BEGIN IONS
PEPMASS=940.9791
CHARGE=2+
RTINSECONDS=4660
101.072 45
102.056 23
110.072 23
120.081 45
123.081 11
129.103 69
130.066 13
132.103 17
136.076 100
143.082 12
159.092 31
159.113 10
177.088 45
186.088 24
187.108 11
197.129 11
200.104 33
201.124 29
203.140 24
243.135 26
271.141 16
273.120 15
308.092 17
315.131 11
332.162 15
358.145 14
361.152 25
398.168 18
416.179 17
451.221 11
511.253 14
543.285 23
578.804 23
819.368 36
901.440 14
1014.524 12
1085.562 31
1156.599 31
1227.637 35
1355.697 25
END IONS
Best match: (ac)-SGQTLTDRIAAAQYSVTG
Estimated confidence: 99%
Elemental formula: C79H129N23O30 | Theoretical neutral mass: 1879.9276 Da | Mass error: +8.5 ppm | Bonds covered: 9 of 17 | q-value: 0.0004 | Protein match: Clathrin coat assembly protein AP180 (Snap91, Q61548) | Residues: 2-19 | Precursor neutral mass: 1879.944 Da | Residues whose order the peaks leave open: S1-Q3, L5-R8, Y14-V16, T17-G18
Ion assignments: {"177.088": "y2 +TG", "315.131": "b3 +(ac)-SGQ", "416.179": "b4 +T", "901.440": "b8", "1014.524": "b9 +I", "1085.562": "b10 +A", "543.285": "b10++", "1156.599": "b11 +A", "578.804": "b11++", "1227.637": "b12 +A", "1355.697": "b13 +Q", "398.168": "b4-H2O", "511.253": "b5-H2O", "102.056": "a1", "143.082": "int. AA", "159.113": "int. SV-CO", "186.088": "int. GQ", "187.108": "int. SV", "200.104": "int. AQ", "201.124": "int. VT", "271.141": "int. AAQ", "451.221": "int. YSVT", "101.072": "imm. Q", "136.076": "imm. Y"}

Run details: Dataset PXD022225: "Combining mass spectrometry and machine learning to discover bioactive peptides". Sample source (organism): Mus musculus. Heat-stabilized tissue extracted with 0.5% acetic acid or 6 M urea, 10 kDa MWCO filtration, C8 StageTips, no reduction/alkylation; nano-LC C18 160 min gradient on Q Exactive/QE HF, top6 HCD DDA. Recorded for this sample: material: brain; strain: C57BL/KS; genotype: Lepr db/+; health: lean control; time: age 15 weeks. Data were acquired on peptides that had not been treated with a protease. Dissociation method: HCD.